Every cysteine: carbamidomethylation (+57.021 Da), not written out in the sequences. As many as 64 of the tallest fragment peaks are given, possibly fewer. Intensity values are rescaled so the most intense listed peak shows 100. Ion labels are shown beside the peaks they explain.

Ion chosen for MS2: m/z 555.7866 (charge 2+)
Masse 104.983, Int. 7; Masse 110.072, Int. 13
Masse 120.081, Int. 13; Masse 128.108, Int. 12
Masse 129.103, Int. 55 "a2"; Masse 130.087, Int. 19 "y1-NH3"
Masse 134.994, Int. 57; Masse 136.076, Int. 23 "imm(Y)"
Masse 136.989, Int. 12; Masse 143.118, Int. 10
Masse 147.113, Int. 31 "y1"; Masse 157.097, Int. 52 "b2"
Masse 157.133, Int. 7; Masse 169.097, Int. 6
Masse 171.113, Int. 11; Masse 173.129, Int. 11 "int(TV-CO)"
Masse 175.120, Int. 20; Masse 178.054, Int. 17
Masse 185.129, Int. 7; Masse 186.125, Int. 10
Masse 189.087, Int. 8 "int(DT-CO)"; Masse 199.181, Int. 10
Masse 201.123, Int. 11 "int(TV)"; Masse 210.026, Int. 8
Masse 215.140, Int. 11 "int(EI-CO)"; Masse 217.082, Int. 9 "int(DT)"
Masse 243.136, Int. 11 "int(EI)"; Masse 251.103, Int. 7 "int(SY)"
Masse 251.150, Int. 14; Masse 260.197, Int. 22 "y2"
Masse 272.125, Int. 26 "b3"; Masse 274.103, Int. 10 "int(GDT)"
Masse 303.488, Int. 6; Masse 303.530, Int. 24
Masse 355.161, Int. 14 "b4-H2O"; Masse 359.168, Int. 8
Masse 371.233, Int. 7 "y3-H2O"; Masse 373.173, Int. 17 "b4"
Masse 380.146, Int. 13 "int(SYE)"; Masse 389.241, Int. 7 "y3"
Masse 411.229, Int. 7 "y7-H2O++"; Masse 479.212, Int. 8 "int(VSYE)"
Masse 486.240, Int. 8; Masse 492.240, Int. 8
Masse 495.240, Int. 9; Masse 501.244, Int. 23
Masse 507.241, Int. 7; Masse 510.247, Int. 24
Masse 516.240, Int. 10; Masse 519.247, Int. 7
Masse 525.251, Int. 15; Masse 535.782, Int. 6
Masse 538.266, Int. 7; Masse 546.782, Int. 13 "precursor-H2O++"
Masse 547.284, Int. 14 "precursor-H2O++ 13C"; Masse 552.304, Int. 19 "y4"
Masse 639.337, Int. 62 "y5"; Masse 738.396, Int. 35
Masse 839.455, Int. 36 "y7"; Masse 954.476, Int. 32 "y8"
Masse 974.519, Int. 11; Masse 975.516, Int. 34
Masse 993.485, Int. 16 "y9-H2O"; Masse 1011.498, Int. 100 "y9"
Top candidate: VGDTVSYEIK (99%)
PTMs: none
Error: -1.6 ppm
Bond coverage: 9 of 9
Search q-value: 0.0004
Protein: S-layer homology domain-containing protein (KB449_11300, A0ABT6TFD7)
Neutral mass: 1109.559 Da

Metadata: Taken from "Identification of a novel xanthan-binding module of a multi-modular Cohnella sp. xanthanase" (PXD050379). The biological source of the sample is Cohnella sp. Sample details: strain: 56 VKM B-36720; genome: JAZDQE000000000; material: culture supernatant (secretome); extract: in-gel tryptic digest. Protein digestion was performed with trypsin. The peptide ions were fragmented by HCD; the mass spectrometer was Q Exactive HF.